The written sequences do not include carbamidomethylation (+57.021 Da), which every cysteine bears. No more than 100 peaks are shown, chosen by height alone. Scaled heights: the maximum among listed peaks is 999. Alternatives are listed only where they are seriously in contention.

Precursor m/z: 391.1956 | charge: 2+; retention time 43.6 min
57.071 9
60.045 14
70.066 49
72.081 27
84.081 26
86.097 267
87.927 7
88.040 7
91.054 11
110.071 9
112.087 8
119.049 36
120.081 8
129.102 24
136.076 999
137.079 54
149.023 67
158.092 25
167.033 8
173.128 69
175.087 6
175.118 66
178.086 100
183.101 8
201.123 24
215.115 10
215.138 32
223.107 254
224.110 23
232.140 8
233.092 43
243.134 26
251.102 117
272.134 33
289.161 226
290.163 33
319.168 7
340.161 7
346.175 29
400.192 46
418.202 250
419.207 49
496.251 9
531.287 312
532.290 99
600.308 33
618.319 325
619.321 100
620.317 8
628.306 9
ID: YSLEGGR (0.99)
Molecular formula: C33H52N10O12
Calculated mass: 780.3766 Da
Cleavages seen: 6 of 6
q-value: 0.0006
From protein: Ankyrin-2 (Ank2, Q8C8R3)
Protein positions: 889-895
Annotated peaks: 175.12 y1 | 232.14 y2 | 289.16 y3 | 418.20 y4 | 531.29 y5 | 618.32 y6 | 251.10 b2 | 158.09 y1-NH3 | 215.12 y2-NH3 | 272.13 y3-NH3 | 400.19 y4-H2O | 600.31 y6-H2O | 233.09 b2-H2O | 346.18 b3-H2O | 223.11 a2 | 173.13 internal-SL-CO | 201.12 internal-SL | 215.14 internal-LE-CO | 243.13 internal-LE | 60.05 immonium S | 86.10 immonium L/I | 112.09 immonium R-NH3 | 136.08 immonium Y | 137.08 immonium Y isotope | 224.11 a2 isotope | 290.16 y3 isotope | 419.21 y4 isotope | 532.29 y5 isotope | 619.32 y6 isotope

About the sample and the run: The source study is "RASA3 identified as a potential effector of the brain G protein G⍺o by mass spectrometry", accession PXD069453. Material from Mus musculus was analysed. The sample: material: whole brain lysate immunoprecipitate; treatment: control IgG IP; extract: gel plug in-gel tryptic digest. The proteins had been digested by trypsin. Instrument: Q Exactive Plus.